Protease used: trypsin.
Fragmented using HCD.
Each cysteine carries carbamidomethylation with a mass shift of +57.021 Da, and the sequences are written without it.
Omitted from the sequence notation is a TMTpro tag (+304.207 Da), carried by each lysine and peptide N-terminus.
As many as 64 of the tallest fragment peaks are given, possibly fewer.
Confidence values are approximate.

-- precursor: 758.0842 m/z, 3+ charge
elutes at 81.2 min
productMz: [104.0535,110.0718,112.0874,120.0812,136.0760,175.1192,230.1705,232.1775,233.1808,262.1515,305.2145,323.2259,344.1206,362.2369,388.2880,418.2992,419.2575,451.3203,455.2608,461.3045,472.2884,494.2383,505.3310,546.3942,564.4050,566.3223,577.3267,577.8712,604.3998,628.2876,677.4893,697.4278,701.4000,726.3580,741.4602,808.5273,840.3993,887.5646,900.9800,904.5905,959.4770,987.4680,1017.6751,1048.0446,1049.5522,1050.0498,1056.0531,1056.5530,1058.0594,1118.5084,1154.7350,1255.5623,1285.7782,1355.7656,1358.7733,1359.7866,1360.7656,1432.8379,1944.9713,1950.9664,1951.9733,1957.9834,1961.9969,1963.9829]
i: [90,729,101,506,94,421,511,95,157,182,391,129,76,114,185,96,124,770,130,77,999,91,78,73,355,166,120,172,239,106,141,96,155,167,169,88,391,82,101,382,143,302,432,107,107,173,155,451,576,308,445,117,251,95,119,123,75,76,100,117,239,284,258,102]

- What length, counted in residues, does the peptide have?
  Residue count: 14.

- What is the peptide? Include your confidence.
  GGFCNFMHLKPISR
Reliability: 99%

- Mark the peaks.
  {"y1": 175.1192, "y2": 262.1515, "y4": 472.2884, "y5": 904.5905, "y6": 1017.6751, "y7": 1154.7350, "y7++": 577.8712, "y8": 1285.7782, "y9": 1432.8379, "b1": 362.2369, "b2": 419.2575, "b3": 566.3223, "b4": 726.3580, "b5": 840.3993, "b6": 987.4680, "b7": 1118.5084, "b8": 1255.5623, "b8++": 628.2876, "b10++": 900.9800, "y4-NH3": 455.2608, "y5-NH3": 887.5646, "a6": 959.4770, "int. LK": 546.3942, "imm(M)": 104.0535, "imm(H)": 110.0718, "imm(R-NH3)": 112.0874, "imm(F)": 120.0812, "cleaved tag": 305.2145}